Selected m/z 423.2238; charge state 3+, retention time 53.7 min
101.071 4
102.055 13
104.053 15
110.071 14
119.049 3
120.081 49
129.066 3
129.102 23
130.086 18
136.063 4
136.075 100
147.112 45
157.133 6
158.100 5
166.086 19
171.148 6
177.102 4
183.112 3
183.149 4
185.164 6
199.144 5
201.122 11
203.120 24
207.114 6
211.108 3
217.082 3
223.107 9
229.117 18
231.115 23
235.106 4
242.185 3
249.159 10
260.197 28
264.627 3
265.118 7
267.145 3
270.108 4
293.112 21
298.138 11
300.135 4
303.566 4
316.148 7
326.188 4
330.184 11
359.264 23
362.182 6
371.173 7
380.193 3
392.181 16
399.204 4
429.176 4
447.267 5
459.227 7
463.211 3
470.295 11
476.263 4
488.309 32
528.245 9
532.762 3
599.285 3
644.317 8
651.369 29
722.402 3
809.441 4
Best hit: MVVESAYEVIK, almost certain
Modified residues: none
Chemical formula: C57H94N12O18S
Theoretical neutral mass: 1266.6530 Da
Precursor error: -2.7 ppm
Share of listed intensity explained: 73%
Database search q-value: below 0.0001
Source protein: L-lactate dehydrogenase B chain (LDHB, Q5E9B1)
Protein positions: 234-244
Organism: Bos taurus
Precursor neutral mass: 1266.650 Da
Stretches of unproven order: M1-V2
Matched peaks: y1 +K 147.112, y2 +I 260.197, y3 +V 359.264, y4 +E 488.309, y5 +Y 651.369, y5++ 326.188, y6 +A 722.402, y7 +S 809.441, b2 +MV 231.115, b3 +V 330.184, b4 +E 459.227, y1-H2O 129.102, y1-NH3 130.086, y2-H2O 242.185, y4-H2O 470.295, b5-H2O 528.245, b6-H2O 599.285, a2 203.120, VV-CO internal 171.148, VV internal 199.144, VE-CO internal 201.122, AY-CO internal 207.114, VE-H2O internal 211.108, ES internal 217.082, VE internal 229.117, AY internal 235.106, YE-CO internal 265.118, YE internal 293.112, VES-H2O internal 298.138, VES internal 316.148, YEV internal 392.181, imm E 102.055, imm M 104.053, imm Y 136.075

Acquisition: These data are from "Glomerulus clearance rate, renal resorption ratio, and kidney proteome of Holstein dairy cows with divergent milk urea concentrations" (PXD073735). This sample is of Bos taurus origin. Sample conditions: strain: German Holstein; material: kidney cortex and medulla; medium: total mixed ration, 15% crude protein. The enzyme used for digestion was trypsin. Acquisition instrument: Q Exactive HF.